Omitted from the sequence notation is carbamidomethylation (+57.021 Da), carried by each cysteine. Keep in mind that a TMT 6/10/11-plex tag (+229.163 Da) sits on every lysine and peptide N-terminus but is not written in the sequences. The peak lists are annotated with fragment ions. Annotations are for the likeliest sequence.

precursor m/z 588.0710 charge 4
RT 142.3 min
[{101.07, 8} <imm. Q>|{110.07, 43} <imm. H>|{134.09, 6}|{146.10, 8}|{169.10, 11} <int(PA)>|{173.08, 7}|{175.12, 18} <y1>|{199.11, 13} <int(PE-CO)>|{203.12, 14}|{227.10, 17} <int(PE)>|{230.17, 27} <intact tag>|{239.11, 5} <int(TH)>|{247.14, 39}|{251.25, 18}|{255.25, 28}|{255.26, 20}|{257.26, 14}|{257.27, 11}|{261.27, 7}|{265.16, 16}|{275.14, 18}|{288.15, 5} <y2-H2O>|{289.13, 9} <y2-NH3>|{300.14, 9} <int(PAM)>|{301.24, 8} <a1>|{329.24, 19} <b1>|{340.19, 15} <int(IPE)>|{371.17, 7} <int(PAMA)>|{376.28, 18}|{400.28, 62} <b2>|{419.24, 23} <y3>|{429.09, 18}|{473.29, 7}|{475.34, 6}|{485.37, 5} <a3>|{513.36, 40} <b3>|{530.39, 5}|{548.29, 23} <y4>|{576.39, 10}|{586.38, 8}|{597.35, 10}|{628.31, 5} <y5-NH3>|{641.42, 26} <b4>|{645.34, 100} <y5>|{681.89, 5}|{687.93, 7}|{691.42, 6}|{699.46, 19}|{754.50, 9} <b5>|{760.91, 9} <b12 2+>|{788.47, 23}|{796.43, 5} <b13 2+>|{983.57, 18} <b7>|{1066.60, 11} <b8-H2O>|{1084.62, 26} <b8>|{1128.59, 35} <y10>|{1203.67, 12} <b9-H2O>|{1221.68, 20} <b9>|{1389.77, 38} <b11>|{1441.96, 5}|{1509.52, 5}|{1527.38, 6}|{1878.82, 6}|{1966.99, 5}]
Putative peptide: VAIQLNDTHPAMAIPELMR
Reliability: secure, 99%
Precursor mass error: +0.1 ppm
Bonds covered: 15 of 18
From protein: Alpha-1,4 glucan phosphorylase (A0A3Q2CIL7)
Location: 377-395
Organism: Cyprinodon variegatus
Neutral mass: 2348.255 Da
Stretches of unproven order: N6-D7, P10-A11, L17-M18

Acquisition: The analysed material came from Cyprinodon variegatus. The sample: run type: fraction series; material: liver; sex: male; TMT mix: 5 ethinyl estradiol 100 ng/L pools and 5 solvent control (DMSO) pools; time: 7 days exposure. The peptides come from proteins digested with trypsin. Run on LTQ Orbitrap Elite.